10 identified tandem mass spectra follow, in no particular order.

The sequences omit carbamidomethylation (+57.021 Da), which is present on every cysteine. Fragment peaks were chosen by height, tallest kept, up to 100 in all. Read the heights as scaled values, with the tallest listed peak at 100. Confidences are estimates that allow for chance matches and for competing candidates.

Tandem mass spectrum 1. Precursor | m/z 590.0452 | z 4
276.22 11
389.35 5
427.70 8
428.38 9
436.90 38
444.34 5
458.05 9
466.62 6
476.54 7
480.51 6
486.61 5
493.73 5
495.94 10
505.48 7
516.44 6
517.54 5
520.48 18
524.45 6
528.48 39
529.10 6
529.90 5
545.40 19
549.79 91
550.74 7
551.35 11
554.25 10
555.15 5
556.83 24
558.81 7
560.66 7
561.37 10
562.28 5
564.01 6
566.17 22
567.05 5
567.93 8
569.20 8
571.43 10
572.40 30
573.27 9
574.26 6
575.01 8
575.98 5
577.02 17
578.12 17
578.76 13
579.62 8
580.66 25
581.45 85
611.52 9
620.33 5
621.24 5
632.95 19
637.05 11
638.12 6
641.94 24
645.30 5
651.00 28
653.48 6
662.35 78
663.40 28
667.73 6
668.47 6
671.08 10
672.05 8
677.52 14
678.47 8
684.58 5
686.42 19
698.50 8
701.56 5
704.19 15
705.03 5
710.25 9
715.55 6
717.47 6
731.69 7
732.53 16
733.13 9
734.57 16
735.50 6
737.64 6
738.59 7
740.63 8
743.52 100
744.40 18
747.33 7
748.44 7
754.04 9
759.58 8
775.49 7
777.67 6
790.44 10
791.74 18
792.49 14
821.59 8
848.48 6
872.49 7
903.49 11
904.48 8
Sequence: SGPSDMHIFQSIANPLTNQATK, 0.99
Molecular formula: C101H161N29O34S | Intensity explained: 23%
Interpreted peaks: 743.52 = b14^2, 662.35 = y6, 436.90 = y8^2, 663.40 = y6 isotope, 651.00 = b12^2, 686.42 = b13^2, 561.37 = y5, 872.49 = y8, 775.49 = y7, 562.28 = y5 isotope

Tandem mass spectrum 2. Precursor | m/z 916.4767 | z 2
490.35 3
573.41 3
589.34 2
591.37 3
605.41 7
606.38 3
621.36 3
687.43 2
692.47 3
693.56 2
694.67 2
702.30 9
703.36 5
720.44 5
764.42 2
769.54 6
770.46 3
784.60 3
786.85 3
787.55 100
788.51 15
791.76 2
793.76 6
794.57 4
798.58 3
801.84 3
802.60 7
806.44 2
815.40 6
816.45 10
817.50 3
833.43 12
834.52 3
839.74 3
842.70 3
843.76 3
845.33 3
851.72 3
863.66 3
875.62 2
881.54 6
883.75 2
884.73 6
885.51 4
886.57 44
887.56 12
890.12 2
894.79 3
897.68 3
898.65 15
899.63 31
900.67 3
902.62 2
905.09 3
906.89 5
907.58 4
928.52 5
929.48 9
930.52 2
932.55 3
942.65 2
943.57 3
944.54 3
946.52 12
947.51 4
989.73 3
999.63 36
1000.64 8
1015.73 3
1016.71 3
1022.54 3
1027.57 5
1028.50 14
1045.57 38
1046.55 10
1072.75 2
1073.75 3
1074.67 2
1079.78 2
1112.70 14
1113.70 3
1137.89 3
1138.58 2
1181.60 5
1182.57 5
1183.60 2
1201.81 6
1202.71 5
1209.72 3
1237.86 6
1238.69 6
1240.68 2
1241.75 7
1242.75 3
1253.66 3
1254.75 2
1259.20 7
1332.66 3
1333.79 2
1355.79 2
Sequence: EAEFNEIIVPTVDTVR, 0.99
Molecular formula: C81H130N20O28 | Intensity explained: 58%
Interpreted peaks: 787.55 = y7, 886.57 = y8, 1045.57 = b9, 999.63 = y9, 788.51 = y7 isotope, 1112.70 = y10, 1028.50 = b9-NH3, 833.43 = b7, 946.52 = b8, 887.56 = y8 isotope, 816.45 = b7-NH3 or y14^2, 1046.55 = b9 isotope, 702.30 = b6-H2O, 929.48 = b8-NH3, 1000.64 = y9 isotope, 1241.75 = y11, 815.40 = b7-H2O, 928.52 = b8-H2O, 1027.57 = b9-H2O, 947.51 = b8 isotope, 1113.70 = y10 isotope, 834.52 = b7 isotope, 591.37 = b5, 490.35 = y4, 1242.75 = y11 isotope, 1355.79 = y12, 930.52 = b8-NH3 isotope, 589.34 = y5

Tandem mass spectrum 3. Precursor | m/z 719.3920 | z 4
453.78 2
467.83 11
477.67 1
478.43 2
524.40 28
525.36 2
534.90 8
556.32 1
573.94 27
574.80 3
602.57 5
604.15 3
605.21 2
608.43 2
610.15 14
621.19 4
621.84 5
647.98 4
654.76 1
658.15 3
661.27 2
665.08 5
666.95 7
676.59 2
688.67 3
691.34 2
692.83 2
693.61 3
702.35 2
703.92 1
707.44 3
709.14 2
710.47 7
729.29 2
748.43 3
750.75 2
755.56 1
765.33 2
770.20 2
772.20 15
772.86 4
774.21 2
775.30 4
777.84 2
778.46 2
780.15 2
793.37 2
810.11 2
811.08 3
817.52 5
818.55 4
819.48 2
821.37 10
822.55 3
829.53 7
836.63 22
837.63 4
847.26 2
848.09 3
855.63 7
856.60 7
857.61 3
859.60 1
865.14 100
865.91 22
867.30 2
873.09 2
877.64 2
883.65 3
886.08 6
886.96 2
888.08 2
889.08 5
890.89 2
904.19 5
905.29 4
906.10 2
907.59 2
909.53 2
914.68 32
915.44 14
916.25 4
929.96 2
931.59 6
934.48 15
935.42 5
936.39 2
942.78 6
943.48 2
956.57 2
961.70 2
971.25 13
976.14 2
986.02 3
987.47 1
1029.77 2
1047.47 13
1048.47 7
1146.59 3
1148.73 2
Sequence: IPPGAEAANILVGEVDFLNHPVVTFVR, 0.99
Molecular formula: C133H208N34O37 | Intensity explained: 54%
Interpreted peaks: 865.14 = y15^2, 914.68 = y16^2, 524.40 = b11^2, 573.94 = b12^2, 836.63 = y14^2, 772.20 = y13^2, 934.48 = b10, 610.15 = y16^3, 971.25 = y17^2, 1047.47 = b11, 467.83 = b10^2, 821.37 = b9, 1048.47 = b11 isotope, 817.52 = y7, 935.42 = b10 isotope, 822.55 = b9 isotope, 1146.59 = b12

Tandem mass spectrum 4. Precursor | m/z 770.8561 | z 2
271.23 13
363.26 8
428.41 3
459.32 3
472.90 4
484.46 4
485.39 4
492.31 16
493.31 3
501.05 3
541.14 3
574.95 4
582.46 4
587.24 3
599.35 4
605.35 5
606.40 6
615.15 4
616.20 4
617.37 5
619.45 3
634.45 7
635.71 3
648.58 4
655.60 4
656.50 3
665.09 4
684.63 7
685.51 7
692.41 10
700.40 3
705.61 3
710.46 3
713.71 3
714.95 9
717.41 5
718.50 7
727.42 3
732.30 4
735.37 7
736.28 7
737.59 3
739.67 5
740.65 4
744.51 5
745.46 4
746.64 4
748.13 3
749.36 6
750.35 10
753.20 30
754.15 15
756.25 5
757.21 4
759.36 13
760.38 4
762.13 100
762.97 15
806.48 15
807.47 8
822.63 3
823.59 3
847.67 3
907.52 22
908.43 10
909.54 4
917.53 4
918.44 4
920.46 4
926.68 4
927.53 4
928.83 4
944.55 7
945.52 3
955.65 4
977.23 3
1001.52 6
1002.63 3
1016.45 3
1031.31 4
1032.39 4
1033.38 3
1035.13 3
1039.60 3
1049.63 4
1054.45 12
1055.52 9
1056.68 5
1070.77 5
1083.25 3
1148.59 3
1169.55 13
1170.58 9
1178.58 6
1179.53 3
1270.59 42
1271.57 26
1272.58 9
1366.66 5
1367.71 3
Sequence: NGVTDFTNSIEGMR, 0.99
Molecular formula: C63H101N19O24S | Intensity explained: 51%
Interpreted peaks: 762.13 = parent-H2O^2, 1270.59 = y11, 1271.57 = y11 isotope, 907.52 = y8, 492.31 = y4, 806.48 = y7, 1169.55 = y10, 271.23 = b3, 1054.45 = y9, 692.41 = y6, 908.43 = y8 isotope, 1055.52 = y9 isotope, 1170.58 = y10 isotope, 363.26 = y3, 807.47 = y7 isotope, 735.37 = b7, 634.45 = b6, 1178.58 = b11, 606.40 = a6, 605.35 = y5, 1366.66 = b13, 617.37 = b6-NH3, 717.41 = b7-H2O, 1049.63 = b10, 1179.53 = b11 isotope, 1367.71 = b13 isotope, 493.31 = y4 isotope, 459.32 = a5

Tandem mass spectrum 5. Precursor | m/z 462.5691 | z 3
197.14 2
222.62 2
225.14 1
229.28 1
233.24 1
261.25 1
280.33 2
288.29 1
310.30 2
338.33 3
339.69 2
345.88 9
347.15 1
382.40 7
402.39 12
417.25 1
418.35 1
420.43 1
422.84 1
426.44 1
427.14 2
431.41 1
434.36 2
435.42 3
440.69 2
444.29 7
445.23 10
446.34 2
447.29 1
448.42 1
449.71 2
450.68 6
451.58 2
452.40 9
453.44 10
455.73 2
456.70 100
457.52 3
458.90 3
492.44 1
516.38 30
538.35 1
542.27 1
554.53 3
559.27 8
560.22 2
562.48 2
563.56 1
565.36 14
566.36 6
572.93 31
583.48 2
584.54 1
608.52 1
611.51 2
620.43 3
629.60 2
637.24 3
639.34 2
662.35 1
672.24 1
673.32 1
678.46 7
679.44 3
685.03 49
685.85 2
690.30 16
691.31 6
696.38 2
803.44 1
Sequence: QLLDILMDCHK, 0.99
Molecular formula: C59H100N16O18S2 | Intensity explained: 63%
Interpreted peaks: 456.70 = parent-H2O^3, 572.93 = y9^2, 516.38 = y8^2, 690.30 = y5, 565.36 = b5-H2O, 402.39 = y6^2, 453.44 = b4-NH3, 345.88 = y5^2, 452.40 = b4-H2O, 559.27 = y4, 678.46 = b6-H2O, 444.29 = y3, 691.31 = y5 isotope, 458.90 = y7^2, 338.33 = b3-NH3, 222.62 = y3^2, 560.22 = y4 isotope

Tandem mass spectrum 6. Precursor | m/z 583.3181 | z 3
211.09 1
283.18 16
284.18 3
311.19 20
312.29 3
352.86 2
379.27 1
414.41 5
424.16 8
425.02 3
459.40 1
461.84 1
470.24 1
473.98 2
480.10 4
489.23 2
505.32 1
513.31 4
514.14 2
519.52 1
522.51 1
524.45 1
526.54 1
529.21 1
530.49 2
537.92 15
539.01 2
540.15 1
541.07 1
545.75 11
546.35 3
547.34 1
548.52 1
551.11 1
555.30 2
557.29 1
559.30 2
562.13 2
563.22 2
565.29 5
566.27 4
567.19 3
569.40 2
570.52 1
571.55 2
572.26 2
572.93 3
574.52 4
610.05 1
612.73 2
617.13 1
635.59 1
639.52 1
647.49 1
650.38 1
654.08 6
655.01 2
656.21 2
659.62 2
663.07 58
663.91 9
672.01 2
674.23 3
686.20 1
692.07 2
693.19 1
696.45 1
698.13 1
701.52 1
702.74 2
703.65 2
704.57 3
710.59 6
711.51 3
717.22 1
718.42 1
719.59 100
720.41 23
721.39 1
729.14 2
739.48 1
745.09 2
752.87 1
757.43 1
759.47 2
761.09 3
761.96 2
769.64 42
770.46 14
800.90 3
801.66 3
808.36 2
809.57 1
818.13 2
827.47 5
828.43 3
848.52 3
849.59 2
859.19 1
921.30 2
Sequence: LPPGPWCIPLIGHYK, 0.99
Molecular formula: C85H126N20O18S | Intensity explained: 34%
Interpreted peaks: 719.59 = b13^2, 769.64 = y13^2, 545.75 = y14^3, 827.47 = y7, 414.41 = y7^2, 828.43 = y7 isotope, 801.66 = b14^2, 818.13 = y14^2, 808.36 = b7

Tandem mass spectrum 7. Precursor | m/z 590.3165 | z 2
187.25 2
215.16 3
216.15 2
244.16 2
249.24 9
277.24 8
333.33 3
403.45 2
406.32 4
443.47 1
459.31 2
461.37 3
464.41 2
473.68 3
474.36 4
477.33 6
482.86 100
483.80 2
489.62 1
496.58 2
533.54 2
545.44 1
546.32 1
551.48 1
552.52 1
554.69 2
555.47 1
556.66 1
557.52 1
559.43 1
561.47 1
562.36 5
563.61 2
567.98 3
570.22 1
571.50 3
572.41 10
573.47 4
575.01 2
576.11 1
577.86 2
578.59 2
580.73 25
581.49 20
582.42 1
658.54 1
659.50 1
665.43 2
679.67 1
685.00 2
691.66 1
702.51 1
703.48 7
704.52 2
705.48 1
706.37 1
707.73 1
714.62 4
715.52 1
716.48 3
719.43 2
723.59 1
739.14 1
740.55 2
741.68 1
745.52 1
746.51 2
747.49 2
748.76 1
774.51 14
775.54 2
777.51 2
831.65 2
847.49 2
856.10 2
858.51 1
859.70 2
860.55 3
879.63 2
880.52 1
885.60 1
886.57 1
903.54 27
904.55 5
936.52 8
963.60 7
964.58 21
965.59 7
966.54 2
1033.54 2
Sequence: YLEALEQSVK, 0.99
Molecular formula: C53H86N12O18 | Intensity explained: 25%
Interpreted peaks: 903.54 = y8, 774.51 = y7, 572.41 = b5-H2O or y5-H2O, 249.24 = a2, 277.24 = b2, 703.48 = y6, 477.33 = b4, 904.55 = y8 isotope, 562.36 = a5, 406.32 = b3, 461.37 = y4, 333.33 = y3, 775.54 = y7 isotope, 704.52 = y6 isotope

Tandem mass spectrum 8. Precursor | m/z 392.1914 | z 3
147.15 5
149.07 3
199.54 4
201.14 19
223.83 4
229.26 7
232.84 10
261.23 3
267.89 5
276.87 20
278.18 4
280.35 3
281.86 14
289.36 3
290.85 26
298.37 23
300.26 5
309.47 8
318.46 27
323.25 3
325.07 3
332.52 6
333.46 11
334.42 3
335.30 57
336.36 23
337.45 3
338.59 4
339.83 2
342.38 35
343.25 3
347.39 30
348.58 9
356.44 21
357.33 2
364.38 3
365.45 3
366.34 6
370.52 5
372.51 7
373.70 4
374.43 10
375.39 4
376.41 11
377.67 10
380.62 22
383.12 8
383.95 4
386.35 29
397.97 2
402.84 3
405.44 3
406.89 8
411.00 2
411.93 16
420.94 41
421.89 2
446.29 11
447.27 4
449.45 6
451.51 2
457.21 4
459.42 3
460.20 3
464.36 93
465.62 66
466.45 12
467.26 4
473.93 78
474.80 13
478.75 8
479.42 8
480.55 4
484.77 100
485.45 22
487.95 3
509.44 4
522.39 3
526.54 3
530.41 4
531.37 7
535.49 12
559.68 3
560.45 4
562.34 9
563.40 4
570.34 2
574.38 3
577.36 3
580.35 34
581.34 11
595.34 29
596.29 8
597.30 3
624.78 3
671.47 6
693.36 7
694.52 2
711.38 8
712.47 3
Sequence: DIHITMEGMK, 0.99
Molecular formula: C49H83N13O16S2 | Intensity explained: 49%
Interpreted peaks: 464.36 = y4, 473.93 = y8^2, 335.30 = y3, 420.94 = b7^2, 580.35 = b5, 347.39 = b6-H2O^2, 386.35 = parent-H2O^3, 595.34 = y5, 290.85 = b5^2, 298.37 = y5^2, 356.44 = b6^2, 201.14 = a2, 411.93 = b7-H2O^2, 281.86 = b5-H2O^2, 446.29 = y4-H2O, 581.34 = b5 isotope, 232.84 = y4^2, 562.34 = b5-H2O, 596.29 = y5 isotope, 711.38 = b6, 479.42 = b4, 229.26 = b2, 366.34 = b3, 147.15 = y1, 278.18 = y2, 563.40 = b5-H2O isotope, 712.47 = b6 isotope

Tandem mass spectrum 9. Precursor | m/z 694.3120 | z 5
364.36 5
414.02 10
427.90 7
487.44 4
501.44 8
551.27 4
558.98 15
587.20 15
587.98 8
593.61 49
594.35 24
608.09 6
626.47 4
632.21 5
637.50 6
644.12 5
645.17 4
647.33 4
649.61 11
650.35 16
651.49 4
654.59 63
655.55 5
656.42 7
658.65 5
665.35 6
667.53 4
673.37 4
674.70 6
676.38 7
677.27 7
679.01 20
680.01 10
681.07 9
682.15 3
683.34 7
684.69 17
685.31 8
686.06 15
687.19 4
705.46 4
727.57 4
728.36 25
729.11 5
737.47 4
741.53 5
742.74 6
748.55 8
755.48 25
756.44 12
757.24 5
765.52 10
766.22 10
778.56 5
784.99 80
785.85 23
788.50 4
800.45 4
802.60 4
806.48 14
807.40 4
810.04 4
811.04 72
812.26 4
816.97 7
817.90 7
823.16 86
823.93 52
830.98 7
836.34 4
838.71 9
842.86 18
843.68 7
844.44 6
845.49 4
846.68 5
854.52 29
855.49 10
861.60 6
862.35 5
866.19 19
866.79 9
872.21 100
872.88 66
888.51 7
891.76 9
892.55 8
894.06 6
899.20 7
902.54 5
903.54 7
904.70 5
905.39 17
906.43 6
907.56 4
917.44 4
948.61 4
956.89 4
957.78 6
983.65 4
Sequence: VELKDGIVFDGLTDAYDHCHMGNCAENTASK, 0.90
Molecular formula: C145H223N41O52S3 | Intensity explained: 29%
Interpreted peaks: 872.21 = y23^3, 823.16 = y22^3, 784.99 = y21^3, 854.52 = b8, 755.48 = b7, 905.39 = y24^3, 558.98 = b10^2, 756.44 = b7 isotope, 855.49 = b8 isotope, 501.44 = b9^2

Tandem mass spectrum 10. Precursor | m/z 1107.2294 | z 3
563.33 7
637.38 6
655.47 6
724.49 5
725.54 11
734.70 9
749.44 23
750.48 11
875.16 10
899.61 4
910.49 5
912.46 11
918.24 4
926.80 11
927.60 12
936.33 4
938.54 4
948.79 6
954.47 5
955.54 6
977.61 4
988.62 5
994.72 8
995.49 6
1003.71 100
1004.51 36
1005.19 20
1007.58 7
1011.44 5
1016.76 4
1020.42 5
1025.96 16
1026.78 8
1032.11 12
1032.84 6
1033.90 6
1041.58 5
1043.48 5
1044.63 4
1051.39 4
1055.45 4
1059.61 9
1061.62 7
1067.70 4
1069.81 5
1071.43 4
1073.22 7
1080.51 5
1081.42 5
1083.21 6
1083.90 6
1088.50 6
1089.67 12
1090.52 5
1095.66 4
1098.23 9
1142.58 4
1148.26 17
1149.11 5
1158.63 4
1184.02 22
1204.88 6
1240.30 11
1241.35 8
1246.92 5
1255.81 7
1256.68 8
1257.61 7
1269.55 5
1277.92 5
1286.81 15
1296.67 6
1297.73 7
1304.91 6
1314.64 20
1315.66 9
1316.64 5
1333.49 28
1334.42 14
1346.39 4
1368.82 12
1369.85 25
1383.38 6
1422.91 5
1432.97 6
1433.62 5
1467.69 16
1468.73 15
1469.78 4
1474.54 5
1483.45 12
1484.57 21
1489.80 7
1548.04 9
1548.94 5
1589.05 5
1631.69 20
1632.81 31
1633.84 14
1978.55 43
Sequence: LLQTQAGELASSDPPSKEPDFPVYPGFSTLK, 0.99
Molecular formula: C151H231N35O49 | Intensity explained: 37%
Interpreted peaks: 1003.71 = y18^2, 1333.49 = y25^2, 749.44 = y7, 1184.02 = y22^2, 1314.64 = b13, 1148.26 = y21^2, 1467.69 = y13, 1468.73 = y13 isotope, 1368.82 = y26^2, 1032.11 = y29^3, 1483.45 = y28^2, 912.46 = y8, 926.80 = b18^2, 1240.30 = y23^2, 750.48 = y7 isotope, 1315.66 = b13 isotope, 734.70 = y13^2, 1255.81 = y11, 1007.58 = b10-H2O, 1296.67 = b13-H2O, 655.47 = b6, 637.38 = b6-H2O, 954.47 = b9

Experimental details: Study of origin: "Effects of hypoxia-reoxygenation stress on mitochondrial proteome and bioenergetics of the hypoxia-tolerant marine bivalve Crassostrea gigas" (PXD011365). This sample is of Magallana gigas origin. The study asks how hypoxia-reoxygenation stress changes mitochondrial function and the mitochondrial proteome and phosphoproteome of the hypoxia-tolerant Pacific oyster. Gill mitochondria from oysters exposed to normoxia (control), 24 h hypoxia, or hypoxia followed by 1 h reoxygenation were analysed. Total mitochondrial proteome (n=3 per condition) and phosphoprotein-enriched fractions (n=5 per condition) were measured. The protein sample was treated with trypsin for digestion. MS2 resolution: low (0.5 m/z tolerance).